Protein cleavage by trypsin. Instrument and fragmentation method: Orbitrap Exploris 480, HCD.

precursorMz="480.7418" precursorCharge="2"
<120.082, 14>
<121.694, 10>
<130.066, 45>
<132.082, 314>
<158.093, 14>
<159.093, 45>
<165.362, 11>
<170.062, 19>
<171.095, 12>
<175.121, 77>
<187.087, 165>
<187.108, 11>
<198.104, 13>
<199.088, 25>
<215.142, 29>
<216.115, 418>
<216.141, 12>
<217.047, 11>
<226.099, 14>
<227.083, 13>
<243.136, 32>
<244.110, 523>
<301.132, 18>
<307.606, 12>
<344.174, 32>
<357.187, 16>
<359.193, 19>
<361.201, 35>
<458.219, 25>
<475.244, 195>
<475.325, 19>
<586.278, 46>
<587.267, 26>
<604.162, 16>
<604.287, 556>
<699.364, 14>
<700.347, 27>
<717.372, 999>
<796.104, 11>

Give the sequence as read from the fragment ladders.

The precursor, m/z 480.7418 with charge state 2+, has neutral mass 959.469 Da.

y ladder (C-terminus first), start = water + proton (19.018):
y1 175.121: +156.103 = R
y2 361.201: +186.080 = W
y3 475.244: +114.043 = N
y4 604.287: +129.043 = E
y5 717.372: +113.085 = L/I
Gap from the last y ion to MH+: 243.10 = a gap consistent with D + K, or D + Q, or E + N, or G + W

These singly charged ions give only part of the sequence: [243.10 Da]LENWR. I and L are not distinguished.

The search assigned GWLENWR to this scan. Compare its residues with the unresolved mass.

- GW: calculated 243.101, observed 243.10
The whole peptide comes to 959.461 Da, against 959.469 measured.

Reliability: 99%
Peak labels:
- y1 +R, 175.12
- y2 +W, 361.20
- y3 +N, 475.24
- y4 +E, 604.29
- y5 +L, 717.37
- y5^2+, 359.19
- b2 +GW, 244.11
- y1-NH3, 158.09
- y2-NH3, 344.17
- y3-NH3, 458.22
- y4-H2O, 586.28
- y4-NH3, 587.27
- y5-H2O, 699.36
- y5-NH3, 700.35
- b2-H2O, 226.10
- a2, 216.12
- internal LE-CO, 215.14
- internal LE, 243.14
- internal NW, 301.13
- imm W, 159.09